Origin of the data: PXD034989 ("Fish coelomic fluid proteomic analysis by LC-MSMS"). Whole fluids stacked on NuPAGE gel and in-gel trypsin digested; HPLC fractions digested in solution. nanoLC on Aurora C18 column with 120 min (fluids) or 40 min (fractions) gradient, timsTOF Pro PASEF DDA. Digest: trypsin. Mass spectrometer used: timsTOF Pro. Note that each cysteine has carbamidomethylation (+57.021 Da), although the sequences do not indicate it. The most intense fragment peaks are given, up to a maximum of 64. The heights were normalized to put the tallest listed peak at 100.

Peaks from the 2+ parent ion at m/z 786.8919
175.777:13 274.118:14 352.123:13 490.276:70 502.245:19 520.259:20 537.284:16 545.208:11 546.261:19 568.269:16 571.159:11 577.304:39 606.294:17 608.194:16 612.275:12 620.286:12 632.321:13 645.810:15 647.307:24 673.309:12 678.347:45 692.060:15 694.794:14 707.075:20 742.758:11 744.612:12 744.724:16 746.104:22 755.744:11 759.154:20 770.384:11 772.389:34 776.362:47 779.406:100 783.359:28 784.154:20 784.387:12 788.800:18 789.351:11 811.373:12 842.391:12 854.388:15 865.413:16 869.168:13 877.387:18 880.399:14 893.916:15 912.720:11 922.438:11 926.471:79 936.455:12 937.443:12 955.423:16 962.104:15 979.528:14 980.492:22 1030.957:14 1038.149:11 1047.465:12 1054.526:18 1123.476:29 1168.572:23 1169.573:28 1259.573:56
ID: GSFLNQFTTSPAFR
How sure: confident, 99%
Formula: C72H105N19O21; Error: -2.5 ppm; Intensity explained: 37%; Cleavages seen: 7 of 13; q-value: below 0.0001; Protein: Uncharacterized protein LOC106565475 (LOC106565475, A0A1S3LCG4); Residues: 118-131; Residues the ladder does not order: G1-L4, P11-R14
Annotated peaks:
274.118	b3-H2O
490.276	y4
577.304	y5
632.321	y11-H2O++
647.307	b6
678.347	y6
776.362	b7-H2O
779.406	y7
926.471	y8
1054.526	y9
1168.572	y10
1169.573	y10 isotope